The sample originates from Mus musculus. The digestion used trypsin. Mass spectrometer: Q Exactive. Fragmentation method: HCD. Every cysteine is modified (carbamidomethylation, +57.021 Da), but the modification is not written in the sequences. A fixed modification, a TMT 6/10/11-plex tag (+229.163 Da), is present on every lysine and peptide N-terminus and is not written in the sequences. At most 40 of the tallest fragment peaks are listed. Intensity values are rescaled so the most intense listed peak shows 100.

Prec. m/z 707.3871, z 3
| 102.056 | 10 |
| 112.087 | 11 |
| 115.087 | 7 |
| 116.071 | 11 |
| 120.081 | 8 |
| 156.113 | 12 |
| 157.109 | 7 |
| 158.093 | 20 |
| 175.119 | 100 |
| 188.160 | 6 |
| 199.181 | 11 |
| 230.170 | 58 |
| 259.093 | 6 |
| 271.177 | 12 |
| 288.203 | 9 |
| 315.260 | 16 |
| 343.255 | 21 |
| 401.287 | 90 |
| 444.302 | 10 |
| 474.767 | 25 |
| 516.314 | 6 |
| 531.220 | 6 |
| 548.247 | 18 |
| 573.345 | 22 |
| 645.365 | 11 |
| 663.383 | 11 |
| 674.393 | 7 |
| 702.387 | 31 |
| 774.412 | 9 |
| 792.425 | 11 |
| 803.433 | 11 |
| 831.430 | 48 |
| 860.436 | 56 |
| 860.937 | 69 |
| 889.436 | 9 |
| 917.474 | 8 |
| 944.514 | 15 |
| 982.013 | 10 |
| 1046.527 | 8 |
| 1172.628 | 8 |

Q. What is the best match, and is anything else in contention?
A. LTEEELLDREFDLLR - secure

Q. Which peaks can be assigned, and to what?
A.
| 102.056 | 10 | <immonium E>
| 112.087 | 11 | <immonium R-NH3>
| 115.087 | 7 | <unassigned>
| 116.071 | 11 | <unassigned>
| 120.081 | 8 | <immonium F>
| 156.113 | 12 | <unassigned>
| 157.109 | 7 | <y1-H2O>
| 158.093 | 20 | <y1-NH3>
| 175.119 | 100 | <y1>
| 188.160 | 6 | <unassigned>
| 199.181 | 11 | <unassigned>
| 230.170 | 58 | <tag ion>
| 259.093 | 6 | <internal-EE>
| 271.177 | 12 | <y2-NH3>
| 288.203 | 9 | <y2>
| 315.260 | 16 | <a1>
| 343.255 | 21 | <b1>
| 401.287 | 90 | <y3>
| 444.302 | 10 | <b2>
| 474.767 | 25 | <y7 2+>
| 516.314 | 6 | <y4>
| 531.220 | 6 | <unassigned>
| 548.247 | 18 | <internal-DREF>
| 573.345 | 22 | <b3>
| 645.365 | 11 | <y10 2+>
| 663.383 | 11 | <y5>
| 674.393 | 7 | <a4>
| 702.387 | 31 | <b4>
| 774.412 | 9 | <y12 2+>
| 792.425 | 11 | <y6>
| 803.433 | 11 | <a5>
| 831.430 | 48 | <b5>
| 860.436 | 56 | <b12 2+>
| 860.937 | 69 | <b12 2+ M+1>
| 889.436 | 9 | <unassigned>
| 917.474 | 8 | <unassigned>
| 944.514 | 15 | <b6>
| 982.013 | 10 | <unassigned>
| 1046.527 | 8 | <y8-NH3>
| 1172.628 | 8 | <b8>

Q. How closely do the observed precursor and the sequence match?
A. m/z calculated: 707.3861. Resulting error: +1.5 ppm.

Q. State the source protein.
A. BMP-2-inducible protein kinase (Bmp2k, Q91Z96), residues 622 to 636.